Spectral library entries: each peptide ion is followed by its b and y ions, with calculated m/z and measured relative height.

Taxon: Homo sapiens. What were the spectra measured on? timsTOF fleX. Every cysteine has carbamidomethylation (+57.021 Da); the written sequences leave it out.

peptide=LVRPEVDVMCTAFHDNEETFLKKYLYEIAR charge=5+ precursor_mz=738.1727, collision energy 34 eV
347.716 : 42% [b6²⁺]
359.240 : 50% [y3]
454.764 : 100% [b8²⁺]
488.283 : 18% [y4]
520.284 : 39% [b9²⁺]
595.356 : 42% [b5]
650.823 : 34% [b11²⁺]
651.346 : 31% [y5]
694.425 : 43% [b6]
764.430 : 27% [y6]
772.945 : 33% [y12²⁺]
809.452 : 47% [b7]
837.467 : 50% [y13²⁺]
901.988 : 48% [y14²⁺]
908.520 : 46% [b8]
927.493 : 34% [y7]
1007.461 : 44% [b17²⁺]
1039.560 : 52% [b9]
1055.588 : 21% [y8]
1085.052 : 70% [y17²⁺]
1183.683 : 42% [y9]
1194.105 : 47% [y19²⁺]
1296.767 : 25% [y10]

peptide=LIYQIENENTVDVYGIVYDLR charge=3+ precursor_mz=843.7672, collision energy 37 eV
288.203 : 22% [y2]
390.239 : 17% [b3]
403.230 : 22% [y3]
499.769 : 37% [y8²⁺]
518.297 : 33% [b4]
566.293 : 33% [y4]
631.381 : 22% [b5]
665.362 : 31% [y5]
760.424 : 17% [b6]
778.446 : 28% [y6]
835.467 : 100% [y7]
998.531 : 45% [y8]
1003.509 : 42% [b8]
1006.502 : 18% [y17²⁺]
1070.531 : 28% [y18²⁺]
1097.599 : 22% [y9]
1117.552 : 14% [b9]
1212.626 : 11% [y10]
1218.600 : 43% [b10]
1311.694 : 17% [y11]
1317.668 : 22% [b11]
1412.742 : 13% [y12]
1432.695 : 18% [b12]

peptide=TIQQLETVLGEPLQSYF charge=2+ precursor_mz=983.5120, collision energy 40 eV
416.182 : 69% [y3]
471.256 : 45% [b4]
584.340 : 16% [b5]
657.324 : 33% [y5]
754.377 : 78% [y6]
814.430 : 79% [b7]
883.420 : 100% [y7]
913.499 : 90% [b8]
940.441 : 69% [y8]
1026.583 : 42% [b9]
1053.525 : 97% [y9]
1212.647 : 87% [b11]

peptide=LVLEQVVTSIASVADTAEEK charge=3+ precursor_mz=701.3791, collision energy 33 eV
405.198 : 58% [y3]
455.286 : 36% [b4]
475.227 : 51% [y9²⁺]
476.235 : 45% [y4]
510.746 : 13% [y10²⁺]
577.283 : 52% [y5]
583.345 : 41% [b5]
661.328 : 55% [y13²⁺]
682.413 : 100% [b6]
692.310 : 42% [y6]
763.347 : 99% [y7]
781.482 : 64% [b7]
862.415 : 39% [y8]
882.529 : 23% [b8]
949.447 : 32% [y9]
969.562 : 18% [b9]
1020.484 : 70% [y10]
1133.568 : 6% [y11]
1220.600 : 43% [y12]
1321.648 : 44% [y13]

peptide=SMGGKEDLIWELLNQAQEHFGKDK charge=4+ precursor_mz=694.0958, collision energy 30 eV
219.080 : 14% [b2]
262.140 : 9% [y2]
390.235 : 10% [y3]
409.689 : 12% [b8²⁺]
430.717 : 17% [y7²⁺]
447.256 : 7% [y4]
461.218 : 11% [b5]
466.231 : 34% [b9²⁺]
494.746 : 13% [y8²⁺]
530.265 : 21% [y9²⁺]
559.271 : 35% [b10²⁺]
590.260 : 7% [b6]
594.294 : 14% [y10²⁺]
594.325 : 12% [y5]
623.792 : 26% [b11²⁺]
651.315 : 100% [y11²⁺]
680.334 : 37% [b12²⁺]
705.287 : 23% [b7]
707.857 : 42% [y12²⁺]
731.383 : 9% [y6]
736.876 : 15% [b13²⁺]
764.399 : 59% [y13²⁺]
818.371 : 91% [b8]
828.921 : 50% [y14²⁺]
857.927 : 10% [b15²⁺]
860.426 : 8% [y7]
921.960 : 93% [y15²⁺]
931.455 : 68% [b9]
978.502 : 17% [y16²⁺]
988.485 : 8% [y8]
1035.044 : 8% [y17²⁺]
1059.522 : 10% [y9]
1092.558 : 9% [y18²⁺]
1117.535 : 2% [b10]
1246.577 : 20% [b11]
1301.623 : 4% [y11]
1359.661 : 5% [b12]
1472.745 : 16% [b13]

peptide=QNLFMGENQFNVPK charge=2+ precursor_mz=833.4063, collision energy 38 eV
243.109 : 66% [b2]
244.166 : 64% [y2]
343.234 : 54% [y3]
356.193 : 62% [b3]
457.277 : 84% [y4]
503.261 : 74% [b4]
604.345 : 100% [y5]
634.302 : 34% [b5]
691.323 : 25% [b6]
732.404 : 68% [y6]
846.447 : 67% [y7]
934.409 : 50% [b8]
975.489 : 27% [y8]
1032.511 : 88% [y9]
1163.551 : 69% [y10]
1209.536 : 19% [b10]
1310.620 : 39% [y11]
1323.579 : 40% [b11]
1423.704 : 33% [y12]

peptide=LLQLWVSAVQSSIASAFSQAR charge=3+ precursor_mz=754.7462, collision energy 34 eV
355.234 : 100% [b3]
374.215 : 43% [y3]
419.214 : 85% [y8²⁺]
461.247 : 100% [y4]
468.318 : 79% [b4]
475.756 : 69% [y9²⁺]
608.315 : 47% [y5]
626.818 : 93% [y12²⁺]
654.397 : 72% [b5]
679.352 : 95% [y6]
753.466 : 23% [b6]
755.386 : 89% [y15²⁺]
766.384 : 72% [y7]
837.421 : 43% [y8]
840.498 : 39% [b7]
897.960 : 74% [y17²⁺]
911.535 : 66% [b8]
950.505 : 56% [y9]
954.502 : 63% [y18²⁺]
1010.603 : 48% [b9]
1124.569 : 22% [y11]
1138.662 : 60% [b10]
1252.628 : 10% [y12]